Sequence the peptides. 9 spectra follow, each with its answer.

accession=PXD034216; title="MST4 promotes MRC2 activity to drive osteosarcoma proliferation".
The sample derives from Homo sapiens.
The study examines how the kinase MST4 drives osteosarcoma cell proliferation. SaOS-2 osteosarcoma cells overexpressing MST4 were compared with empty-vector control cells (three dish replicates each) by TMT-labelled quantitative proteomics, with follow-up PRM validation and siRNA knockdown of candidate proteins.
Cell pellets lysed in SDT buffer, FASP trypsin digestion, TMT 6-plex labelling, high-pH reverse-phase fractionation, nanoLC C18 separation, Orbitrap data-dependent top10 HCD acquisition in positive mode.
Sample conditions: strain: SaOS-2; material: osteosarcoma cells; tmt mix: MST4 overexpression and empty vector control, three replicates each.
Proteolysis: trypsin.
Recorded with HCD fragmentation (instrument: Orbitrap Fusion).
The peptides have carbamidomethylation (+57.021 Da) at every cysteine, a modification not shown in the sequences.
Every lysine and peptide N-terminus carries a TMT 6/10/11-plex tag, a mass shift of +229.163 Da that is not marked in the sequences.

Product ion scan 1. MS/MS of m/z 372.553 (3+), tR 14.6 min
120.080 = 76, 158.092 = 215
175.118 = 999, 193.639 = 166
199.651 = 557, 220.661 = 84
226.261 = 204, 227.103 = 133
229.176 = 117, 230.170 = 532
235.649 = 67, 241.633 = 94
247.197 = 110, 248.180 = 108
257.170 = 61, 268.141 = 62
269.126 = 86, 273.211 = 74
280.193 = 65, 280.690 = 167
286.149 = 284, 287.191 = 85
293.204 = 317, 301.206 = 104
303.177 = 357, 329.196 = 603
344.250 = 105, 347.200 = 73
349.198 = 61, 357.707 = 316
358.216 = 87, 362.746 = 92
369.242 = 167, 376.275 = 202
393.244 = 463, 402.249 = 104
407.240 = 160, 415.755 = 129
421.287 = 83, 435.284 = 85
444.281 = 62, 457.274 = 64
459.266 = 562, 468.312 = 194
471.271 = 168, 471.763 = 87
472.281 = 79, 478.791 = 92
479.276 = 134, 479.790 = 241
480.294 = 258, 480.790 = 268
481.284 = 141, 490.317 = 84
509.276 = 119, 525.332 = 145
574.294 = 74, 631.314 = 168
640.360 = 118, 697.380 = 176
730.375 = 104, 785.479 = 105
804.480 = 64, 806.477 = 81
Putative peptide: RVGDGVQR (99%)
Molecular formula: C43[13C]4H83N16[15N]O14 | Monoisotopic mass: 1114.6410 Da | Source protein: Induced myeloid leukemia cell differentiation protein Mcl-1 (MCL1, Q07820)
Fragment assignments: 158.092 [y1-NH3+], 175.118 [y1+], 193.639 [b1++], 230.170 [cleaved tag], 286.149 [y2-NH3+], 303.177 [y2+], 329.196 [b4++], 349.198 [b5-NH3++], 357.707 [b5++], 402.249 [y3+], 407.240 [b6++], 459.266 [y4+], 468.312 [b2-NH3+], 471.271 [b7++], 525.332 [b3-NH3+], 574.294 [y5+], 631.314 [y6+], 640.360 [b4-NH3+], 697.380 [b5-NH3+]

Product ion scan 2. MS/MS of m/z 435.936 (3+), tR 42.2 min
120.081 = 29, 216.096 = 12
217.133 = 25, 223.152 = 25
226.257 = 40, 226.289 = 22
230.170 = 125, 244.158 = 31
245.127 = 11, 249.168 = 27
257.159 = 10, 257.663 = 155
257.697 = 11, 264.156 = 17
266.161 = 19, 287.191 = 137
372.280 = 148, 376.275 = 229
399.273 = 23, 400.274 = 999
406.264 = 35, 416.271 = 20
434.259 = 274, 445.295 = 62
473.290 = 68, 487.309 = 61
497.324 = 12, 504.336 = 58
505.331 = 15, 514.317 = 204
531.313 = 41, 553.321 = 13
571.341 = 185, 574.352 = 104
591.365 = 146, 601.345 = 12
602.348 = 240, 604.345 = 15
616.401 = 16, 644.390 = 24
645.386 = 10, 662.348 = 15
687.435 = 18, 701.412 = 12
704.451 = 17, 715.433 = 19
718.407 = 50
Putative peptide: GFPALSQK (99%)
Molecular formula: C55[13C]8H102N12[15N]2O15 | Monoisotopic mass: 1304.7858 Da
Fragment assignments: 120.081 [imm(F)], 230.170 [cleaved tag], 244.158 [y2-NH3++], 287.191 [b1+], 376.275 [y1+], 406.264 [a2+], 434.259 [b2+], 487.309 [y2-NH3+], 504.336 [y2+], 531.313 [b3+], 574.352 [a4+], 591.365 [y3+], 602.348 [b4+], 687.435 [a5+], 704.451 [y4+], 715.433 [b5+]

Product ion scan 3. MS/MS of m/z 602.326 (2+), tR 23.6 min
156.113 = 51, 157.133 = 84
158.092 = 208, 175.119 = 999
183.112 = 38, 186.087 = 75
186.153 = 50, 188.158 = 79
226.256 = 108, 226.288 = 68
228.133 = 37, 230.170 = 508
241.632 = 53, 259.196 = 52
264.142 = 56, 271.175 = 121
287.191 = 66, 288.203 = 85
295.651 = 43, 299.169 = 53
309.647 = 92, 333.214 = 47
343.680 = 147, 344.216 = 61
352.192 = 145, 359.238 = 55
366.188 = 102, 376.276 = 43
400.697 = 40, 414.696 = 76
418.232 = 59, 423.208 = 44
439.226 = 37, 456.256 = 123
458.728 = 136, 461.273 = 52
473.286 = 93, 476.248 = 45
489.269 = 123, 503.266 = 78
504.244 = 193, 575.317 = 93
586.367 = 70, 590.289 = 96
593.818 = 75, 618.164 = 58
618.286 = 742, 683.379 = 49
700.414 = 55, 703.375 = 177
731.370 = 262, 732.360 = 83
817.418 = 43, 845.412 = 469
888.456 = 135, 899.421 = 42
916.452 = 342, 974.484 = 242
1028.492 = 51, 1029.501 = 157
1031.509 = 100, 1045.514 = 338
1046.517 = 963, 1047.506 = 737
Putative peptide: GGCNINAIR (99%)
Molecular formula: C46[13C]4H87N16[15N]O15S | Monoisotopic mass: 1202.6393 Da | Source protein: Ankyrin repeat domain-containing protein 17 (ANKRD17, O75179)
Fragment assignments: 158.092 [y1-NH3+], 175.119 [y1+], 186.087 [NA internal], 228.133 [NI internal], 230.170 [cleaved tag], 259.196 [a1+], 271.175 [y2-NH3+], 287.191 [b1+], 288.203 [y2+], 299.169 [INA internal], 344.216 [b2+], 359.238 [y3+], 456.256 [y4-NH3+], 473.286 [y4+], 476.248 [a3+], 504.244 [b3+], 586.367 [y5+], 590.289 [a4+], 593.818 [parent-NH3++], 618.286 [b4+], 683.379 [y6-NH3+], 700.414 [y6+], 703.375 [a5+], 731.370 [b5+], 817.418 [a6+], 845.412 [b6+], 888.456 [a7+], 899.421 [b7-NH3+], 916.452 [b7+]

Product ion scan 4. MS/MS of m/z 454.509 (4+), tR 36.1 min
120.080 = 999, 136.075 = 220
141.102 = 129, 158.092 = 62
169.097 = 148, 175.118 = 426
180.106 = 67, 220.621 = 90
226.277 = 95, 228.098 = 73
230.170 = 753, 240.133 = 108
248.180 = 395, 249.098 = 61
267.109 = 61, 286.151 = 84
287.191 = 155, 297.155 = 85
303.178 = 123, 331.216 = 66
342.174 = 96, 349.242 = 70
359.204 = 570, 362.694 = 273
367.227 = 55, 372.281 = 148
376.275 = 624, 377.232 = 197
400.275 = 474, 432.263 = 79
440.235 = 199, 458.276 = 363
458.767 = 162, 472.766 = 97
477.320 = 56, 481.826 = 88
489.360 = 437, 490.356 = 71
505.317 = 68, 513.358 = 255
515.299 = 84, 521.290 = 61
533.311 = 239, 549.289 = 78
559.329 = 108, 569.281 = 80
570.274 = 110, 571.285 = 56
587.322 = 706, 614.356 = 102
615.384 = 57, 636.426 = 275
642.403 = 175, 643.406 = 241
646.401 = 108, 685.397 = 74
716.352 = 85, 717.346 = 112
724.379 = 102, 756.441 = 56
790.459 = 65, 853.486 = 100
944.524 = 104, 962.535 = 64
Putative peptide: TTTLSGTAPAAGVVPSR (99%)
Molecular formula: C75[13C]4H136N21[15N]O26 | Monoisotopic mass: 1814.0101 Da | Source protein: Microtubule-associated protein 4 (MAP4, P27816)
Fragment assignments: 158.092 [y1-NH3+], 175.118 [y1+], 180.106 [y3++], 230.170 [cleaved tag], 240.133 [APA internal], 297.155 [PAAG internal], 331.216 [b1+], 342.174 [y3-NH3+], 359.204 [y3+], 432.263 [b2+], 458.276 [y4+], 505.317 [a3+], 515.299 [b3-H2O+], 533.311 [b3+], 614.356 [y6+], 646.401 [b4+], 685.397 [y7+], 756.441 [y8+], 790.459 [b6+], 853.486 [y9+], 944.524 [b8-H2O+], 962.535 [b8+]

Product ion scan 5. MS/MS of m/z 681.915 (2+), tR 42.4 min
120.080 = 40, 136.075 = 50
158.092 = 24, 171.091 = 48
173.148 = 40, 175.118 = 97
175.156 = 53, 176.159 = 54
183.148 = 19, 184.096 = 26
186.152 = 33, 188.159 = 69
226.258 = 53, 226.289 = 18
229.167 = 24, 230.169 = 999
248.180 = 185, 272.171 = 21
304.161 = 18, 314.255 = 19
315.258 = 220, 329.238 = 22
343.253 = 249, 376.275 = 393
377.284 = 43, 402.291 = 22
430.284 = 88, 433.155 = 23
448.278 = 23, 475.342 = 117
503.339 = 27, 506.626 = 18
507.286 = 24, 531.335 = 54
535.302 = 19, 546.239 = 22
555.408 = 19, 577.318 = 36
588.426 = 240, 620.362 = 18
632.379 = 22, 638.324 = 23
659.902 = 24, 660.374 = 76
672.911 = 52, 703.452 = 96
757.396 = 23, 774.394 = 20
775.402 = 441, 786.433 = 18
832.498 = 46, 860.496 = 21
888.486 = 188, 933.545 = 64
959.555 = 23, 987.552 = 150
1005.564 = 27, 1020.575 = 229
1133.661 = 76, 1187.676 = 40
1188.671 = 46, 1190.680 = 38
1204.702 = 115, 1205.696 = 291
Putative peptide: ISTEDLVK (99%)
Molecular formula: C55[13C]8H109N11[15N]2O19 | Monoisotopic mass: 1361.8172 Da | Source protein: Dedicator of cytokinesis protein 10 (DOCK10, Q96BY6)
Fragment assignments: 230.169 [cleaved tag], 315.258 [a1+], 343.253 [b1+], 376.275 [y1+], 402.291 [a2+], 430.284 [b2+], 433.155 [STED internal], 475.342 [y2+], 503.339 [a3+], 531.335 [b3+], 588.426 [y3+], 632.379 [a4+], 660.374 [b4+], 672.911 [parent-H2O++], 703.452 [y4+], 757.396 [b5-H2O+], 775.402 [b5+], 832.498 [y5+], 860.496 [a6+], 888.486 [b6+], 933.545 [y6+], 959.555 [a7+], 987.552 [b7+], 1020.575 [y7+]

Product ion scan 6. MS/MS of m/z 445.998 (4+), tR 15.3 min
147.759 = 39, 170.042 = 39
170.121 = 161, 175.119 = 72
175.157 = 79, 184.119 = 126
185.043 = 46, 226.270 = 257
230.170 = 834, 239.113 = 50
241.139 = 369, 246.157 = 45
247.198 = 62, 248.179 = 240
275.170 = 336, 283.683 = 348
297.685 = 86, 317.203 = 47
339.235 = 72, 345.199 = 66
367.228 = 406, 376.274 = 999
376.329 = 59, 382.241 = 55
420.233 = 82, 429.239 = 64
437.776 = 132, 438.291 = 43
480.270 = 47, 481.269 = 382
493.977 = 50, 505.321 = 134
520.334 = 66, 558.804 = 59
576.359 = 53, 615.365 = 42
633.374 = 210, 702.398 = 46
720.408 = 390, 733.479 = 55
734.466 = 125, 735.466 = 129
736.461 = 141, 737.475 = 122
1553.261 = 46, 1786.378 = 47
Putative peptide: HNIAGTTHSGAEK (99%)
Molecular formula: C70[13C]8H127N21[15N]2O24 | Monoisotopic mass: 1779.9633 Da | Source protein: Tyrosine-protein phosphatase non-receptor type 12 (PTPN12, Q05209)
Fragment assignments: 184.119 [b1++], 230.170 [cleaved tag], 239.113 [TH internal], 241.139 [b2++], 297.685 [b3++], 339.235 [a1+], 367.228 [b1+], 376.274 [y1+], 420.233 [y6-H2O++], 429.239 [y6++], 481.269 [b2+], 505.321 [y2+], 558.804 [y9++], 576.359 [y3+], 615.365 [y4-H2O+], 633.374 [y4+], 702.398 [y5-H2O+], 720.408 [y5+]

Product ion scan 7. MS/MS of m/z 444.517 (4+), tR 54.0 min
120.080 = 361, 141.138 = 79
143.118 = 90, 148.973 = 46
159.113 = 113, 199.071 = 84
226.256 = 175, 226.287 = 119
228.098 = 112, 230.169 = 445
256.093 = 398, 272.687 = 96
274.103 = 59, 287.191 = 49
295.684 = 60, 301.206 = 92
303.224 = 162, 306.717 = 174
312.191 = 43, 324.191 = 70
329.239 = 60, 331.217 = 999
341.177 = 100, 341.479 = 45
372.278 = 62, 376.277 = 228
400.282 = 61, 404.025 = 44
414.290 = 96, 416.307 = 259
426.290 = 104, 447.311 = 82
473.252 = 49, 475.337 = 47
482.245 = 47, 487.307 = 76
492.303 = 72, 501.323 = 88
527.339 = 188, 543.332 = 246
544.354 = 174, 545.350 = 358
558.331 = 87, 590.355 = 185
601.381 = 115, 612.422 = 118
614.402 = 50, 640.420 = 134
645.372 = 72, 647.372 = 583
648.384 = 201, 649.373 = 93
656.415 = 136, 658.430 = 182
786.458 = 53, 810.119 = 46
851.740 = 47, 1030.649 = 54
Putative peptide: AIELFSVGQGPAK (99%)
Molecular formula: C76[13C]8H137N17[15N]2O22 | Monoisotopic mass: 1774.0395 Da | Source protein: Glycylpeptide N-tetradecanoyltransferase 1 (NMT1, P30419)
Fragment assignments: 120.080 [imm(F)], 230.169 [cleaved tag], 272.687 [y3++], 301.206 [b1+], 376.277 [y1+], 414.290 [b2+], 447.311 [y2+], 527.339 [y3-NH3+], 543.332 [b3+], 601.381 [y4+], 656.415 [b4+], 786.458 [y6+]

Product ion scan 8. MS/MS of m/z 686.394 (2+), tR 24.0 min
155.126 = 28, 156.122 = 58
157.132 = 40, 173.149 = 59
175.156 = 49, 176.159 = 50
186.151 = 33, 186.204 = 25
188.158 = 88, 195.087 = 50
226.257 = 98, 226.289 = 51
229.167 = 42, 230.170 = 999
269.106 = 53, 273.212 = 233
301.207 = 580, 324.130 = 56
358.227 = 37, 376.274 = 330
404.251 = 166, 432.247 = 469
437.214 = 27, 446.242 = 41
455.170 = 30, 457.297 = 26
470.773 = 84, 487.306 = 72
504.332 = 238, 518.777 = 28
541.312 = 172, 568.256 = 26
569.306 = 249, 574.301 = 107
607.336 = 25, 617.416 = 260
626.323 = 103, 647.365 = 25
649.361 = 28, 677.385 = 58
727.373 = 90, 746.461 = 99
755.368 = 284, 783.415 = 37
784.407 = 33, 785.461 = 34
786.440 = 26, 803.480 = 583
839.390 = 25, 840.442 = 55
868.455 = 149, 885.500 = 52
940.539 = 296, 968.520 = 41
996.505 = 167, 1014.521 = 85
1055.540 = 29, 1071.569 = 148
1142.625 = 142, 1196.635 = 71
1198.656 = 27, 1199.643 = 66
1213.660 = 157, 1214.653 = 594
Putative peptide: AMHGELQK (99%)
Molecular formula: C54[13C]8H104N14[15N]2O16S | Monoisotopic mass: 1370.7746 Da | Source protein: DNA-dependent protein kinase catalytic subunit (PRKDC, P78527)
Fragment assignments: 195.087 [HG internal], 230.170 [cleaved tag], 269.106 [MH internal], 273.212 [a1+], 301.207 [b1+], 324.130 [HGE internal], 376.274 [y1+], 404.251 [a2+], 432.247 [b2+], 437.214 [HGEL internal], 455.170 [MHGE internal], 470.773 [y6++], 487.306 [y2-NH3+], 504.332 [y2+], 541.312 [a3+], 569.306 [b3+], 617.416 [y3+], 626.323 [b4+], 677.385 [parent-H2O++], 727.373 [a5+], 746.461 [y4+], 755.368 [b5+], 785.461 [y5-H2O+], 803.480 [y5+], 868.455 [b6+], 940.539 [y6+], 968.520 [a7+], 996.505 [b7+], 1071.569 [y7+]

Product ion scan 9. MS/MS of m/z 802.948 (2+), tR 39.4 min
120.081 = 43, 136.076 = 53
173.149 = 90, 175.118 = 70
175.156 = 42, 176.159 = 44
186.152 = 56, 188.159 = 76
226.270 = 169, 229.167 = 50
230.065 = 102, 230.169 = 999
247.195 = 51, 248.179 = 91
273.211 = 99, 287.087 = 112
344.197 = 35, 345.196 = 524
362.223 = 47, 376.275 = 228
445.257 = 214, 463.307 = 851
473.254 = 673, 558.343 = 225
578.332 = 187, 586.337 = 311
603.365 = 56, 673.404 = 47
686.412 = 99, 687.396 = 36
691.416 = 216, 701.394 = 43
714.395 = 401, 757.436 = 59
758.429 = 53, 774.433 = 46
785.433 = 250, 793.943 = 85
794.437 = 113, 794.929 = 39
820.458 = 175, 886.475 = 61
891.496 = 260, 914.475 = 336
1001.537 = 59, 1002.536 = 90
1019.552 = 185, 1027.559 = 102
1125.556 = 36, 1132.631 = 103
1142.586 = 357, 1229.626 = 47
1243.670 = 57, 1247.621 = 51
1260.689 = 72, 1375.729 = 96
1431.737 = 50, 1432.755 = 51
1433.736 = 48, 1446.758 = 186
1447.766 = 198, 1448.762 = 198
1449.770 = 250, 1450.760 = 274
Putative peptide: DQIQAELDSK (99%)
Molecular formula: C63[13C]8H119N15[15N]2O24 | Monoisotopic mass: 1603.8823 Da | Source protein: Sorting nexin-7 (SNX7, Q9UNH6)
Fragment assignments: 230.169 [cleaved tag], 345.196 [b1+], 376.275 [y1+], 445.257 [a2+], 463.307 [y2+], 473.254 [b2+], 558.343 [a3+], 578.332 [y3+], 586.337 [b3+], 673.404 [y4-H2O+], 691.416 [y4+], 714.395 [b4+], 757.436 [a5+], 785.433 [b5+], 793.943 [parent-H2O++], 794.437 [parent-NH3++], 820.458 [y5+], 886.475 [a6+], 891.496 [y6+], 914.475 [b6+], 1001.537 [y7-H2O+], 1002.536 [y7-NH3+], 1019.552 [y7+], 1027.559 [b7+], 1125.556 [b8-NH3+], 1132.631 [y8+], 1142.586 [b8+], 1229.626 [b9+], 1243.670 [y9-NH3+], 1260.689 [y9+]